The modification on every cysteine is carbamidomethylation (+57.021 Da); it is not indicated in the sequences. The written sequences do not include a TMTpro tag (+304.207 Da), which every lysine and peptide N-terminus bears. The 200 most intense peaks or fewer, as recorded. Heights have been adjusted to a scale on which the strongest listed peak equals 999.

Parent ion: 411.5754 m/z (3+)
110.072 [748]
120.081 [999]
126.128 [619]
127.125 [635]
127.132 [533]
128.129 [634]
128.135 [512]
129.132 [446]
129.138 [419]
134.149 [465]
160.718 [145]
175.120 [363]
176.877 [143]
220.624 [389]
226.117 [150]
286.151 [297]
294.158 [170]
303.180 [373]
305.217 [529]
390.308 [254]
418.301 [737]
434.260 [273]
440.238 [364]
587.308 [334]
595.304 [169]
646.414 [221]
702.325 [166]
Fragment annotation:
m/z 120.08: imm F
m/z 110.07: imm H
m/z 418.30: b1
m/z 127.13: reporter ion
m/z 128.13: reporter ion
m/z 126.13: reporter ion
m/z 127.13: reporter ion
m/z 305.22: whole tag
m/z 128.14: reporter ion
m/z 134.15: reporter ion
m/z 129.13: reporter ion
m/z 129.14: reporter ion
m/z 220.62: y3^2+
m/z 303.18: y2
m/z 440.24: y3
m/z 175.12: y1
m/z 587.31: y4
m/z 286.15: y2-NH3
m/z 390.31: a1
m/z 646.41: b3
m/z 294.16: y4^2+
Peptide: ILDFHQR, 0.99
Modifications: only the fixed ones; Formula: C50[13C]7H90N14[15N]2O14; Explained intensity: 91%; Bond coverage: 5 of 6; Taxon: Mus musculus; Stretches of unproven order: L2-D3

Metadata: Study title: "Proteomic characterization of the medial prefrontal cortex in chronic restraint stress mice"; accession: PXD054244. Sample species: Mus musculus. Recorded for this sample: material: medial prefrontal cortex. Enzyme: trypsin. Mass spectrometer used: Orbitrap Fusion Lumos.